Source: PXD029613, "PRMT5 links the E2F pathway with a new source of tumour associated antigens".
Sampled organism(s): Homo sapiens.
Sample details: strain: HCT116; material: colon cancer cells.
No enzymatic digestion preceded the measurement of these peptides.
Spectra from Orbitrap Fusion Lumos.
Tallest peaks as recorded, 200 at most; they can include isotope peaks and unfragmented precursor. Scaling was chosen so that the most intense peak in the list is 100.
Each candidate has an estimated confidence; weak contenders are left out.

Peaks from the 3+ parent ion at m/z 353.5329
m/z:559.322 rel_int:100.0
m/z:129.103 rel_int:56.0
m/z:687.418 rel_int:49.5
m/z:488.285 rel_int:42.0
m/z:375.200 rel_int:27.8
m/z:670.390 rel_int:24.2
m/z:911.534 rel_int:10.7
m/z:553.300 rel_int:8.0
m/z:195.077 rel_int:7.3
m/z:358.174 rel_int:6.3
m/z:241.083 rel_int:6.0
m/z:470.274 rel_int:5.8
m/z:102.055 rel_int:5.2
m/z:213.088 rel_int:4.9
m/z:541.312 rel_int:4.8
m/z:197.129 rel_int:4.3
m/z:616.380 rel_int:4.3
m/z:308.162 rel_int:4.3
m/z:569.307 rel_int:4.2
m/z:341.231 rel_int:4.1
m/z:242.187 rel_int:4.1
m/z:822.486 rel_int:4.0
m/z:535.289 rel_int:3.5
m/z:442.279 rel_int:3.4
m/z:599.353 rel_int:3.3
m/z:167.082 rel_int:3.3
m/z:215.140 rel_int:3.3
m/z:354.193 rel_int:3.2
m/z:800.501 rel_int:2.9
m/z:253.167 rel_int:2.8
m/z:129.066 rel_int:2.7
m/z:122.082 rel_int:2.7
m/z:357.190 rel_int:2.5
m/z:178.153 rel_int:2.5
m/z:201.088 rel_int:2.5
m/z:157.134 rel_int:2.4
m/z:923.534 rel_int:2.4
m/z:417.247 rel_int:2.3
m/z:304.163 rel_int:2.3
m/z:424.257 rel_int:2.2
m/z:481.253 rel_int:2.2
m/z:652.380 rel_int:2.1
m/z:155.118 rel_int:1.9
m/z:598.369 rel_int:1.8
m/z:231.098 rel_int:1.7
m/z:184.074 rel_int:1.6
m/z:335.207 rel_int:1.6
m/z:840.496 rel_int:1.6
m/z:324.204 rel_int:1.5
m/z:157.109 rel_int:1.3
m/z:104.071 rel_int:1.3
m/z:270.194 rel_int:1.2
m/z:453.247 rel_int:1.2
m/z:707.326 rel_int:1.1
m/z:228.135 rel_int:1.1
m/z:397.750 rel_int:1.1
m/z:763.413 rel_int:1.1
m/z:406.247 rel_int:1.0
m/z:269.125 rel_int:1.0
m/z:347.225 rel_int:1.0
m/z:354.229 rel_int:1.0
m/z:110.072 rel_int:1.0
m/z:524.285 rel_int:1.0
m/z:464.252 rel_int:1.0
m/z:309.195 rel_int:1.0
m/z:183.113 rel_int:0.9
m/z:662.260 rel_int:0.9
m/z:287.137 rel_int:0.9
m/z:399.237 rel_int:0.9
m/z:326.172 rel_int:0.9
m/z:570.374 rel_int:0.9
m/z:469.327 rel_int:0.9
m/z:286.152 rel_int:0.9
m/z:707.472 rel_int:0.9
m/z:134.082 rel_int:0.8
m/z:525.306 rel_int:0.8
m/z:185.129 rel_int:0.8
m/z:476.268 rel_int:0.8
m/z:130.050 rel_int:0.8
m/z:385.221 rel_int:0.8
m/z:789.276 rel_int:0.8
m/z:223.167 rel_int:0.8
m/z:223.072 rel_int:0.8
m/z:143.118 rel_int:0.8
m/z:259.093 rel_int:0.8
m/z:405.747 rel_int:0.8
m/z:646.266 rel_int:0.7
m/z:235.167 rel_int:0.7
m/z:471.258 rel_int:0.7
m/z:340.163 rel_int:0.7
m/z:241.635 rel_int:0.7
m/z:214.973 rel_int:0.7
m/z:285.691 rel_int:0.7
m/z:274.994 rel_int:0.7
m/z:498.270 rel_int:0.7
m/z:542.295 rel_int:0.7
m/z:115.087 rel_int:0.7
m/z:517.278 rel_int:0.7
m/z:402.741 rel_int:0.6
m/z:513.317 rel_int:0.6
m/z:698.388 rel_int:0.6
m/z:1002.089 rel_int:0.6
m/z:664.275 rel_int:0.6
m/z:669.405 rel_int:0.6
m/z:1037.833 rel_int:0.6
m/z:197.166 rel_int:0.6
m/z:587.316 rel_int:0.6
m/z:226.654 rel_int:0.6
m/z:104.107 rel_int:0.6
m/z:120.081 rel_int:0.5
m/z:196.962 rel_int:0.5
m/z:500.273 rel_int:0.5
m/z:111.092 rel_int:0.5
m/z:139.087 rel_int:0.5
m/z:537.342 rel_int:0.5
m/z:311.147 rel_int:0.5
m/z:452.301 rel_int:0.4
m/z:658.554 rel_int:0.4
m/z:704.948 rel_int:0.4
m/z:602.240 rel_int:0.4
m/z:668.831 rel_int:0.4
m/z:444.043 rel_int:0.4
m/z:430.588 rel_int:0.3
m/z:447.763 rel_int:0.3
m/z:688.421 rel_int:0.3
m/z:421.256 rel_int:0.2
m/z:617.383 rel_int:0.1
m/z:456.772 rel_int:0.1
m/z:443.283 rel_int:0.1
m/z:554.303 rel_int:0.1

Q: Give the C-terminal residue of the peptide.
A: Alanine, i.e. A.

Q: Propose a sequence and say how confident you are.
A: EEIKALREA
Probability: 98%
Alternatives: none close

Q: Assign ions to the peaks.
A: {"375.200": "y(3) +REA", "488.285": "y(4) +L", "559.322": "y(5) +A", "687.418": "y(6) +K", "800.501": "y(7) +I", "259.093": "b(2) +EE", "500.273": "b(4) +IK", "840.496": "b(7) +ALR", "201.088": "y(2)-H2O", "357.190": "y(3)-H2O", "358.174": "y(3)-NH3", "470.274": "y(4)-H2O", "471.258": "y(4)-NH3", "541.312": "y(5)-H2O", "542.295": "y(5)-NH3", "669.405": "y(6)-H2O", "670.390": "y(6)-NH3", "335.207": "y(6)-H2O++", "911.534": "y(8)-H2O", "241.083": "b(2)-H2O", "241.635": "b(4)-H2O++", "553.300": "b(5)-H2O", "822.486": "b(7)-H2O", "476.268": "b(8)-H2O++", "102.055": "a(1)", "231.098": "a(2)", "157.134": "internal AL-CO", "185.129": "internal AL", "242.187": "internal IK", "270.194": "internal LR", "286.152": "internal RE", "341.231": "internal ALR", "399.237": "internal LRE", "469.327": "internal KALR", "554.303": "b(5)-H2O 13C", "688.421": "y(6) 13C"}

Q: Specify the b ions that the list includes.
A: b2, b4 and b7.

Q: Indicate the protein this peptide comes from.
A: Spectrin alpha chain, non-erythrocytic 1 (SPTAN1, Q13813), residues 2124 to 2132.

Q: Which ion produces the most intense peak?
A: It is y(5) at m/z 559.322: the last 5 residues (ALREA), charge 1+.

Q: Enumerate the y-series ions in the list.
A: y3, y4, y5, y6 and y7.